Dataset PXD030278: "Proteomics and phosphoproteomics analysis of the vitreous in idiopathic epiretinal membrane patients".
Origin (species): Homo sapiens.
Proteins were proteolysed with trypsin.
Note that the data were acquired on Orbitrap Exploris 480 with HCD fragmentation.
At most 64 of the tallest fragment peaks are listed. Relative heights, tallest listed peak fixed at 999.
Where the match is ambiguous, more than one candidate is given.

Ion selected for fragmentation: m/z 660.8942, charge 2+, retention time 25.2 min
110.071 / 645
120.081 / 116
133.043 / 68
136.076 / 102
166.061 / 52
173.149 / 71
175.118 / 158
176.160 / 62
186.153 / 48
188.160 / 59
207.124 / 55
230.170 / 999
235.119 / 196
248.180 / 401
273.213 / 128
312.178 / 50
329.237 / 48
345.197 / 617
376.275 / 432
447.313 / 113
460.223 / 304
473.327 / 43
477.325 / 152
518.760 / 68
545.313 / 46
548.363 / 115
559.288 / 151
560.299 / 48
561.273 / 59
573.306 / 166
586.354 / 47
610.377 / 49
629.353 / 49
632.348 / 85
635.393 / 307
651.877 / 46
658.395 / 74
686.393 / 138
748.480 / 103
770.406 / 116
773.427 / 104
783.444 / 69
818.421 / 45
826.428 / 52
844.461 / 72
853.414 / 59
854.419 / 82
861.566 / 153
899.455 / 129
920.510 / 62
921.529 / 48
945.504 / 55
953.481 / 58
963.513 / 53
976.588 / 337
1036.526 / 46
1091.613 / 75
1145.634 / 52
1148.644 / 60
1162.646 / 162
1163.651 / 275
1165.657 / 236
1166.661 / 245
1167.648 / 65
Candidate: (tmt)-N(deam)DLISATK(tmt)
Certainty: 0.99
Elemental formula: C52[13C]8H103N11[15N]2O19; Theoretical neutral mass: 1319.7702 Da; Mass error: +2.7 ppm; Intensity explained: 46%; Bond coverage: 7 of 7; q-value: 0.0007; Residues the ladder does not order: none
Matched peaks:
110.071 / 645 [unknown]
120.081 / 116 [unknown]
133.043 / 68 [unknown]
136.076 / 102 [unknown]
166.061 / 52 [unknown]
173.149 / 71 [unknown]
175.118 / 158 [unknown]
176.160 / 62 [unknown]
186.153 / 48 [unknown]
188.160 / 59 [unknown]
207.124 / 55 [unknown]
230.170 / 999 [whole tag]
235.119 / 196 [unknown]
248.180 / 401 [unknown]
273.213 / 128 [unknown]
312.178 / 50 [unknown]
329.237 / 48 [unknown]
345.197 / 617 [b(1)]
376.275 / 432 [y(1)]
447.313 / 113 [unknown]
460.223 / 304 [b(2)]
473.327 / 43 [unknown]
477.325 / 152 [y(2)]
518.760 / 68 [unknown]
545.313 / 46 [a(3)]
548.363 / 115 [y(3)]
559.288 / 151 [unknown]
560.299 / 48 [unknown]
561.273 / 59 [unknown]
573.306 / 166 [b(3)]
586.354 / 47 [unknown]
610.377 / 49 [unknown]
629.353 / 49 [unknown]
632.348 / 85 [unknown]
635.393 / 307 [y(4)]
651.877 / 46 [parent-H2O^2]
658.395 / 74 [a(4)]
686.393 / 138 [b(4)]
748.480 / 103 [y(5)]
770.406 / 116 [unknown]
773.427 / 104 [b(5)]
783.444 / 69 [unknown]
818.421 / 45 [unknown]
826.428 / 52 [unknown]
844.461 / 72 [b(6)]
853.414 / 59 [unknown]
854.419 / 82 [unknown]
861.566 / 153 [y(6)]
899.455 / 129 [unknown]
920.510 / 62 [unknown]
921.529 / 48 [unknown]
945.504 / 55 [b(7)]
953.481 / 58 [unknown]
963.513 / 53 [unknown]
976.588 / 337 [y(7)]
1036.526 / 46 [unknown]
1091.613 / 75 [unknown]
1145.634 / 52 [unknown]
1148.644 / 60 [unknown]
1162.646 / 162 [unknown]
1163.651 / 275 [unknown]
1165.657 / 236 [unknown]
1166.661 / 245 [unknown]
1167.648 / 65 [unknown]